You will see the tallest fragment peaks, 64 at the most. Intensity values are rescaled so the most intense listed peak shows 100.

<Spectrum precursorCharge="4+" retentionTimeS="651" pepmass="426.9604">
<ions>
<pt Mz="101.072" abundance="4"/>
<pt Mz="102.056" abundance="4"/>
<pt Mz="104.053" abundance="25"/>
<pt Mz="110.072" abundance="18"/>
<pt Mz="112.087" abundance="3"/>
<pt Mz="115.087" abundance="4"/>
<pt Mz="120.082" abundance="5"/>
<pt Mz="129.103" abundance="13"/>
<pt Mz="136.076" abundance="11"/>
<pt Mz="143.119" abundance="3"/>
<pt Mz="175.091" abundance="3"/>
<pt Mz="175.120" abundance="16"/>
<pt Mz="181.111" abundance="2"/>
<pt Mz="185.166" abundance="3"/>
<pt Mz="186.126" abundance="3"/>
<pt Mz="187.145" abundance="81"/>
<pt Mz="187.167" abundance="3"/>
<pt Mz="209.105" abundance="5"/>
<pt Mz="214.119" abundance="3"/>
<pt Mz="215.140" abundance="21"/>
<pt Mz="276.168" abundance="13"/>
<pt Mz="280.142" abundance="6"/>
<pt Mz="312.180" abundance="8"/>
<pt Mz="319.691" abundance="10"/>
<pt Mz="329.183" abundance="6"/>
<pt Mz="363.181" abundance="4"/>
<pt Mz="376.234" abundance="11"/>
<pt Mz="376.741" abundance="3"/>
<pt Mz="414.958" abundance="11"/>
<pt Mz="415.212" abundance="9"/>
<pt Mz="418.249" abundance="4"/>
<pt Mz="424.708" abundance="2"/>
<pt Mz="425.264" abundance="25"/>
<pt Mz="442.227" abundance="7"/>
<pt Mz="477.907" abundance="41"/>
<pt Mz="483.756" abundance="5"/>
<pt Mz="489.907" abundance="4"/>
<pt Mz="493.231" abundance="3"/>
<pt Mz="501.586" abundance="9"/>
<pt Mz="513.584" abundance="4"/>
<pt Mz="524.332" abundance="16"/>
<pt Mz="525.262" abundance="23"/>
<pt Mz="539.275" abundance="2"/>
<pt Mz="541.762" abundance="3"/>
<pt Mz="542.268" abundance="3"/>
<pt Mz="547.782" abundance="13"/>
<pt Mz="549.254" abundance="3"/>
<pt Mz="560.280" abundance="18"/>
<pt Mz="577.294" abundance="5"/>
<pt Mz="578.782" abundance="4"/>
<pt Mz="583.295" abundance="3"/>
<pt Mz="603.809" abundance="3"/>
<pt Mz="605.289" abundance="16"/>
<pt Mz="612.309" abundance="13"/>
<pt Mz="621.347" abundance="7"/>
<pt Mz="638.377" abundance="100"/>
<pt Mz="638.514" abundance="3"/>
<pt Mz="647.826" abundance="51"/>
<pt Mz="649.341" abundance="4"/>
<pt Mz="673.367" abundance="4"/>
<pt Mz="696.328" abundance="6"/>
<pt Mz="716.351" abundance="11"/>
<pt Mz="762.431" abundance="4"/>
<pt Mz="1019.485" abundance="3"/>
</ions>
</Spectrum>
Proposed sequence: MAAHAEQIREYETR (prob. 99%)
Molecular formula: C71H113N23O24S
Precursor mass error: +4.4 ppm
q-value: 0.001
Protein: Sporulation stage V, protein R (DEACI_1902, A0A8S0W329)
Organism: Acididesulfobacillus acetoxydans
Observed mass: 1703.812 Da
Assigned peaks:
101.072,Imm-Q
102.056,Imm-E
104.053,Imm-M
110.072,Imm-H
112.087,Imm-R-NH3
136.076,Imm-Y
175.091,a2+
175.120,y1+
276.168,y2+
280.142,AAH internal
477.907,y11+++
483.756,y7++
501.586,y12+++
525.262,y13+++
539.275,y8-NH3++
547.782,y8++
560.280,b10-H2O++
612.309,y9++
647.826,y10++
716.351,y11++
Likely also present: TLNVLHR (2+, m/z 426.76): b2+ 215.140, y2+ 312.180, b3+ 329.183, y3+ 425.264, y4+ 524.332, y5+ 638.377

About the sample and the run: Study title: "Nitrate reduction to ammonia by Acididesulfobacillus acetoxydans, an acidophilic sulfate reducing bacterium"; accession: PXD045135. The sample analysed here came from Acididesulfobacillus acetoxydans. The sample: strain: DSM 29876; material: cells; medium: anoxic basal medium with glycerol and yeast extract; time: mid-exponential phase; treatment: nitrate as electron acceptor (20 mM nitrate). Enzymatic digestion was performed using trypsin. Instrument and fragmentation method: Orbitrap Exploris 480, HCD.